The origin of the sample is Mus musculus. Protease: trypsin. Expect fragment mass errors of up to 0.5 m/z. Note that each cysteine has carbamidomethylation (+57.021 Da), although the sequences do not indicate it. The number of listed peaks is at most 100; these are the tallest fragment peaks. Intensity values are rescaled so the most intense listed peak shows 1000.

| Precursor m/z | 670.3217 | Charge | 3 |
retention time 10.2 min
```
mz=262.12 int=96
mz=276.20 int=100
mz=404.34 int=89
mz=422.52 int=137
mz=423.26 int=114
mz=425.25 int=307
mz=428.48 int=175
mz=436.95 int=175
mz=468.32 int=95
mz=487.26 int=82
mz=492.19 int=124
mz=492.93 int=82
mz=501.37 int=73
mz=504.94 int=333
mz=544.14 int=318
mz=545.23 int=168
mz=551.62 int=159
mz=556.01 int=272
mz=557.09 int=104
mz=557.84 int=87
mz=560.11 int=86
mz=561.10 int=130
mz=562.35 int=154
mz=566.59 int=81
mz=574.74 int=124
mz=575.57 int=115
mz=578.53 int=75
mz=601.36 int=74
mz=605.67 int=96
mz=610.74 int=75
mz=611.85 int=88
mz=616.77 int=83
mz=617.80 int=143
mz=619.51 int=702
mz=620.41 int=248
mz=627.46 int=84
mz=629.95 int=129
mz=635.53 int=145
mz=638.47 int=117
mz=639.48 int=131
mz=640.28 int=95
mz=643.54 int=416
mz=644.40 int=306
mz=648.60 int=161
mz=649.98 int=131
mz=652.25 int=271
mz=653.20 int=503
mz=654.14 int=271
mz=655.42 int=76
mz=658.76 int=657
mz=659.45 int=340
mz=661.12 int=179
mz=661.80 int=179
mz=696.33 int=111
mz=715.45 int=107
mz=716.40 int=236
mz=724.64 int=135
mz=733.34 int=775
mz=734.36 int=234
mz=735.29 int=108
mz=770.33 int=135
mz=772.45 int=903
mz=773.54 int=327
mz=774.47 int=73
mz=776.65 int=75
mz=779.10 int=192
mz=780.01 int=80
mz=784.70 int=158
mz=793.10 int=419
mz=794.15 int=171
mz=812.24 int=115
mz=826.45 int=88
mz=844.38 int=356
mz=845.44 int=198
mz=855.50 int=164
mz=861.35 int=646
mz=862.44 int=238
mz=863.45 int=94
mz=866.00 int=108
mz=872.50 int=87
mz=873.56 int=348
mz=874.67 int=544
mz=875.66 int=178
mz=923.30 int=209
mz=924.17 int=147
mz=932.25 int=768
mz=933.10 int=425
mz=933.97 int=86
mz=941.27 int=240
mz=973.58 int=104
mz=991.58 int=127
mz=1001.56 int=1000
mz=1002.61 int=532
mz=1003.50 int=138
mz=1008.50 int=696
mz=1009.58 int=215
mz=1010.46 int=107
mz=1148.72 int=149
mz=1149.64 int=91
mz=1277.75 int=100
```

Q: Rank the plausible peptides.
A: [-17.0265]-QYLRVETQFQNGHYDK (99%)

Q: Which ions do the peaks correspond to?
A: 262.12 (y2), 425.25 (y3), 501.37 (b8²⁺), 504.94 (y8²⁺), 562.35 (y4), 574.74 (b9²⁺), 601.36 (y5-H2O), 619.51 (y10²⁺), 643.54 (b5), 715.45 (b12-H2O²⁺ or y6-H2O), 733.34 (y6), 734.36 (y6 13C), 772.45 (b6), 773.54 (b6 13C), 793.10 (b13²⁺), 844.38 (y7-NH3), 845.44 (y7-NH3 13C), 855.50 (b7-H2O), 861.35 (y7), 862.44 (y7 13C), 873.56 (b7), 874.67 (b14²⁺), 932.25 (b15²⁺), 1001.56 (b8), 1002.61 (b8 13C), 1008.50 (y8), 1009.58 (y8 13C)

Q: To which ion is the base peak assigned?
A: That's b8 at m/z 1001.56, in other words the first 8 residues (QYLRVETQ), charge 1+.

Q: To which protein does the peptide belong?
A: Acetyl-CoA carboxylase 1 (Acaca, Q5SWU9), residues 992 to 1007.

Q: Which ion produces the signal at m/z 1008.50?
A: You are looking at y8 at m/z 1008.50, which corresponds to the last 8 residues (FQNGHYDK), charge 1+.

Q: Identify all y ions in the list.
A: y2, y3, y4, y6, y7, y8 and y10.